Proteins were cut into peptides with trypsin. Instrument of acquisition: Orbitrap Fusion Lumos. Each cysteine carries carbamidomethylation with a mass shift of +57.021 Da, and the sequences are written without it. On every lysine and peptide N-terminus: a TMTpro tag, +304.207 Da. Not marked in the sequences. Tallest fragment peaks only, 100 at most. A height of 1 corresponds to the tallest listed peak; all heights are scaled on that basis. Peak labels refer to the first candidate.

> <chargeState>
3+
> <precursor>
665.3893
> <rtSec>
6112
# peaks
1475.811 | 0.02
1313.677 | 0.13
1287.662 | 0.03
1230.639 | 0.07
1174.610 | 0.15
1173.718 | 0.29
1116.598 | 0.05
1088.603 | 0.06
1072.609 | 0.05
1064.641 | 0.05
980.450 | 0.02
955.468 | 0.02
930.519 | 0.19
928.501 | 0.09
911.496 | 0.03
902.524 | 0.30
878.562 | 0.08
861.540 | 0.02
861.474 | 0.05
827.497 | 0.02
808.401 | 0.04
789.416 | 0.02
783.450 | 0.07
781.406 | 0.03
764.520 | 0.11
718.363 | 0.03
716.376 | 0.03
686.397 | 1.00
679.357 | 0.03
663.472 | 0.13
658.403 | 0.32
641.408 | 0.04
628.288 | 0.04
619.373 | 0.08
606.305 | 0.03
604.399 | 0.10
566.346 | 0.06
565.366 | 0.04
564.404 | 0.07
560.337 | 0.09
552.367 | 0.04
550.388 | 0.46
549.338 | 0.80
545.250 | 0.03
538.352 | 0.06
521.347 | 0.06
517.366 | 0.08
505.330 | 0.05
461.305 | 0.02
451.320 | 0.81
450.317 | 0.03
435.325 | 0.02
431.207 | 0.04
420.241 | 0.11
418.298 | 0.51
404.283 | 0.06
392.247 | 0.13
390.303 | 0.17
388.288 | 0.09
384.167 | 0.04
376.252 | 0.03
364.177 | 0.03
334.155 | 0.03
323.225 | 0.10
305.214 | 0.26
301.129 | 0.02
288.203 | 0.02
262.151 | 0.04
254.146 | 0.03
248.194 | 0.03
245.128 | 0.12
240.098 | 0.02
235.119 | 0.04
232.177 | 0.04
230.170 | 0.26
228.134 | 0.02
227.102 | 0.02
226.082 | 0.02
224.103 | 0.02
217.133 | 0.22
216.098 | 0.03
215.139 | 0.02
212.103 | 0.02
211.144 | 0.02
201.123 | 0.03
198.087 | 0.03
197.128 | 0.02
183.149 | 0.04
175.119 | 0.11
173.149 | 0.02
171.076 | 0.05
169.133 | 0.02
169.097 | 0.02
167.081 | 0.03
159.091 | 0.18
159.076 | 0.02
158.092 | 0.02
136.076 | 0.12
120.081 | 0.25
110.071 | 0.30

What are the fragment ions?
451.32  y1
550.39  y2
663.47  y3
764.52  y4
878.56  y5
1064.64  y6
418.30  b1
549.34  b2
686.40  b3
783.45  b4
930.52  b5
1116.60  b6
1230.64  b7
861.54  y5-NH3
1313.68  b8-H2O
390.30  a1
521.35  a2
658.40  a3
902.52  a5
1088.60  a6
197.13  internal TI-H2O
198.09  internal NT-H2O
215.14  internal TI
216.10  internal NT
217.13  internal PF-CO
235.12  internal HP
245.13  internal PF
301.13  internal WN
334.16  internal FW
431.21  internal PFW
545.25  internal PFWN
110.07  immonium H
120.08  immonium F
159.09  immonium W
305.21  cleaved tag

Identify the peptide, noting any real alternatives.
IMHPFWNTIVK
Estimated confidence: confident

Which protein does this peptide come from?
Ethanolaminephosphotransferase 1 (Selenoi, Q80TA1), residues 32 to 42.

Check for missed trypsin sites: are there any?
None present.